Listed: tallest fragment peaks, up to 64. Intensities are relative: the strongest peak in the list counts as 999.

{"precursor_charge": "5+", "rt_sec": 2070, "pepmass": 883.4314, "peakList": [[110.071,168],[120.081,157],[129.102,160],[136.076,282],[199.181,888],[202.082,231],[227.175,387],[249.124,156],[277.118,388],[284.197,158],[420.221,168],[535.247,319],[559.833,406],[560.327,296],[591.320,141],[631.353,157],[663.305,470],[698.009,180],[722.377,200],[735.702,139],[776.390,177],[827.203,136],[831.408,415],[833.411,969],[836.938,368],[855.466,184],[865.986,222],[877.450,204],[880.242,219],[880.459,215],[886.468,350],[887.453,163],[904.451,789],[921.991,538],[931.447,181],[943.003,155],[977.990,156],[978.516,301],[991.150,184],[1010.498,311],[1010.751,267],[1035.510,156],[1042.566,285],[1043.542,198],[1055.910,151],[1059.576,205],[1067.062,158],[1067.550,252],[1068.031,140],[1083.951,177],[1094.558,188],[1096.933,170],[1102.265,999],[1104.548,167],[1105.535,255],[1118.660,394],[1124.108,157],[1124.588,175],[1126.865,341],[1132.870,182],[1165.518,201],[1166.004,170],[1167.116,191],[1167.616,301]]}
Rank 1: FEVPSRLEKIEDPNDANHLTFVAEPFENGYGHTLGNSLR (confidence 60%)
Assignments:
| m/z | ion |
|---|---|
| 110.071 | imm H |
| 120.081 | imm F |
| 136.076 | imm Y |
| 249.124 | a2 |
| 277.118 | b2 |
| 698.009 | b18(3+) |
| 722.377 | b12(2+) |
| 735.702 | b19(3+) |
| 831.408 | y15(2+) |
| 880.459 | y8-NH3 |
| 931.447 | y17(2+) |
| 977.990 | b17(2+) |

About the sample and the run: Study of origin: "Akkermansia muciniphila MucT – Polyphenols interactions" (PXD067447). The sample was prepared from Akkermansia muciniphila ATCC BAA-835. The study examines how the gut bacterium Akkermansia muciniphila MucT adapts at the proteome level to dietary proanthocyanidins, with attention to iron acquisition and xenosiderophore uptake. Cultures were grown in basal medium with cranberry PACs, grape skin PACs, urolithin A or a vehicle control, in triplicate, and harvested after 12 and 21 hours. The sample: strain: MucT (ATCC BAA-835); material: cells; medium: basal medium; treatment: vehicle control; time: 21 h. Enzyme used for proteolysis: trypsin. Data were collected with HCD fragmentation on Orbitrap Exploris 480.